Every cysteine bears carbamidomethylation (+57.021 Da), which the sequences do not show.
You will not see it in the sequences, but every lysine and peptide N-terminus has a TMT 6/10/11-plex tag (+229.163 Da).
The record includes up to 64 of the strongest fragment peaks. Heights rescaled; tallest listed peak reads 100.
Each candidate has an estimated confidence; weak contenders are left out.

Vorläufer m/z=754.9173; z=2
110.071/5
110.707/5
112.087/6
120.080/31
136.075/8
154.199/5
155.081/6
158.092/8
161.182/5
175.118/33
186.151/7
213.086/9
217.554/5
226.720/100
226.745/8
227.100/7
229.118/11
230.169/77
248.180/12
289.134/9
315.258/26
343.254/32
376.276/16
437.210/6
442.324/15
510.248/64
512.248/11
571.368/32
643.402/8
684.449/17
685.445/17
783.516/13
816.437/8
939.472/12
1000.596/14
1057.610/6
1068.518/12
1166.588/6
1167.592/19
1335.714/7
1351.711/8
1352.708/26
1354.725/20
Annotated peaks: imm(R-NH3) = 112.087, imm(F) = 120.080, y1-NH3+ = 158.092, y1+ = 175.118, whole tag = 230.169, y2-NH3+ = 289.134, a1+ = 315.258, b1+ = 343.254, b2+ = 442.324, y4+ = 510.248, b3+ = 571.368, b4+ = 684.449, b5+ = 783.516, y10+ = 1166.588
Proposed peptide: LVELVTDGFMR
Confidence in the match: 99%
PTMs: only the fixed ones
Chemical formula: C65[13C]4H114N15[15N]O19S
Calculated mass: 1507.8271 Da
Precursor mass error: -4.7 ppm
Share of listed intensity explained: 49%
Cleavages seen: 7 of 10
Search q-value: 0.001
Order not shown by the fragments: T6-D7, G8-M10

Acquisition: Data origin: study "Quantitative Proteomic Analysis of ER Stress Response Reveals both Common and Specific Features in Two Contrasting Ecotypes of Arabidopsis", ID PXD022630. The sample was prepared from Arabidopsis thaliana. The study compares the proteome response to endoplasmic reticulum stress, induced by tunicamycin, in seedlings of two Arabidopsis ecotypes (Col and Ler) differing in stress sensitivity, with a bzip28 bzip60 double mutant in the Col background as a further control. Untreated and treated seedlings were analysed in three biological replicates using TMT isobaric labelling, so each run holds a mix of conditions. Experimental condition: material: whole seedlings. Enzyme used for proteolysis: trypsin. The instrument was Q Exactive, and the fragmentation method was HCD.